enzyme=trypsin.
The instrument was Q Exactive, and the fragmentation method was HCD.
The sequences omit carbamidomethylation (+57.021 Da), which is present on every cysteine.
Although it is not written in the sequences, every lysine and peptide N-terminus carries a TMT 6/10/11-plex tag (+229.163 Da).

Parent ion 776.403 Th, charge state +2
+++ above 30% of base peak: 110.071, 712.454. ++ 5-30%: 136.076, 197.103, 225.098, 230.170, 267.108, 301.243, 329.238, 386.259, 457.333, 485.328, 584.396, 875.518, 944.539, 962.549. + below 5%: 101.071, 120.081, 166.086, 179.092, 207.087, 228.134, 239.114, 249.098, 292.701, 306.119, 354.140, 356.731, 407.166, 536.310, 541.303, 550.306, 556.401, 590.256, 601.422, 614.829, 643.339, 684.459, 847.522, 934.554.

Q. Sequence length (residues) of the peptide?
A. It contains 12 residues.

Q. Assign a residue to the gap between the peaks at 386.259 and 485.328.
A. The residue mass of valine (V) is 99.068, which matches the gap of 99.069.

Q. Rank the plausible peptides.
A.
1. VGVVQYSHEGTF: 0.99

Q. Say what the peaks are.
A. 166.086 [y1] | 590.256 [y5] | 329.238 [b1] | 386.259 [b2] | 485.328 [b3] | 584.396 [b4] | 712.454 [b5] | 875.518 [b6] | 962.549 [b7] | 550.306 [b8^2+] | 614.829 [b9^2+] | 643.339 [b10^2+] | 944.539 [b7-H2O] | 541.303 [b8-H2O^2+] | 301.243 [a1] | 457.333 [a3] | 556.401 [a4] | 684.459 [a5] | 847.522 [a6] | 934.554 [a7] | 197.103 [int. SH-CO] | 207.087 [int. SH-H2O] | 225.098 [int. SH] | 228.134 [int. VQ] | 239.114 [int. HE-CO] | 249.098 [int. HE-H2O] | 267.108 [int. HE] | 354.140 [int. SHE] | 101.071 [imm(Q)] | 110.071 [imm(H)] | 120.081 [imm(F)] | 136.076 [imm(Y)] | 230.170 [cleaved tag]